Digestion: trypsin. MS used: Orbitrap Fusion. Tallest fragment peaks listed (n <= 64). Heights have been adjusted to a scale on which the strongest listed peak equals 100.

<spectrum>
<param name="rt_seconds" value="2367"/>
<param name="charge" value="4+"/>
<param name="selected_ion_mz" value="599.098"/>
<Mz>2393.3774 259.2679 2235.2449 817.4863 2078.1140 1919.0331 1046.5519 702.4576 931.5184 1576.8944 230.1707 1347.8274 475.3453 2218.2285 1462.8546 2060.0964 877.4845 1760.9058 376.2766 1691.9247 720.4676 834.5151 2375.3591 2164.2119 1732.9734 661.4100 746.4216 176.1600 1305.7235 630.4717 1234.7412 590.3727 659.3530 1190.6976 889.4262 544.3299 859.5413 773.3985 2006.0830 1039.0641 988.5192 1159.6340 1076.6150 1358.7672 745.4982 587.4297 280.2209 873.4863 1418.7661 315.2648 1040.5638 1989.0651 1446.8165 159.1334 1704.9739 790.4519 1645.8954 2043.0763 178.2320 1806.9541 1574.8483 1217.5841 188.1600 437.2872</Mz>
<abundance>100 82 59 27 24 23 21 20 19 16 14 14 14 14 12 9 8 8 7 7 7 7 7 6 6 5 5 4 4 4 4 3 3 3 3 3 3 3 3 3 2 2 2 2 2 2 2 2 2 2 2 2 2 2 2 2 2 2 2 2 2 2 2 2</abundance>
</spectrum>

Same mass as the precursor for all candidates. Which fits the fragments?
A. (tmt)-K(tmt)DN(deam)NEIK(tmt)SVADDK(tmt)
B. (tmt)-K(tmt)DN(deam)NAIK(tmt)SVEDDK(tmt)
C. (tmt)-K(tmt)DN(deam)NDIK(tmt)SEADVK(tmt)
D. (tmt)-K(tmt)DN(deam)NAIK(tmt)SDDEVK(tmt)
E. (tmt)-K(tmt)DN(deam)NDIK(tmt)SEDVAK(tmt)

C, namely (tmt)-K(tmt)DN(deam)NDIK(tmt)SEADVK(tmt).

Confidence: high
Runners-up: (tmt)-K(tmt)DNN(deam)DIK(tmt)SEADVK(tmt), very low
Assignments, taking the likeliest candidate: {"376.2766": "y1+", "475.3453": "y2+", "590.3727": "y3+", "661.4100": "y4+", "790.4519": "y5+", "877.4845": "y6+", "1234.7412": "y7+", "1347.8274": "y8+", "1462.8546": "y9+", "1576.8944": "y10+", "1691.9247": "y11+", "1806.9541": "y12+", "587.4297": "b1+", "702.4576": "b2+", "817.4863": "b3+", "931.5184": "b4+", "1046.5519": "b5+", "1159.6340": "b6+", "1732.9734": "b9+", "1919.0331": "b11+", "1704.9739": "a9+", "2393.3774": "precursor+", "230.1707": "intact tag"}